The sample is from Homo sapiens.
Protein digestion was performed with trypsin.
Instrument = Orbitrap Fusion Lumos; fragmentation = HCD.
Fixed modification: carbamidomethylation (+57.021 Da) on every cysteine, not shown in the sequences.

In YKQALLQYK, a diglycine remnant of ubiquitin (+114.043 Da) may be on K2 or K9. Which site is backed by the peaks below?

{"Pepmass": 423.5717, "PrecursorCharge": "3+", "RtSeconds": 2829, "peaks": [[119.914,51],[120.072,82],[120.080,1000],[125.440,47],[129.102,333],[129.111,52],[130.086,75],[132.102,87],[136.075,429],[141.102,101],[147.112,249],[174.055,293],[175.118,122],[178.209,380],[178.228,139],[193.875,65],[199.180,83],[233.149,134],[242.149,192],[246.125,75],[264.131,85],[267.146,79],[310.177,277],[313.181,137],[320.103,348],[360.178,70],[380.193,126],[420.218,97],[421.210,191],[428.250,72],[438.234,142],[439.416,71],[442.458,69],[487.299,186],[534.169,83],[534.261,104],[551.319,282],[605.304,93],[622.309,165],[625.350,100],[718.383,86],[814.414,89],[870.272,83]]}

Site assignment: K2 (YK[GG]QALLQYK). Take y1+ at 147.112, y2+ at 310.177 and y4+ at 551.319: this evidence fits K2 and not K9.

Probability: 99%
Labelled peaks: 147.112 [y1+ +K], 310.177 [y2+ +Y], 438.234 [y3+ +Q], 551.319 [y4+ +L], 534.261 [b3+ +YK[GG]Q], 605.304 [b4+ +A], 718.383 [b5+ +L], 129.102 [y1-H2O+], 130.086 [y1-NH3+], 421.210 [y3-NH3+], 136.075 [imm. Y]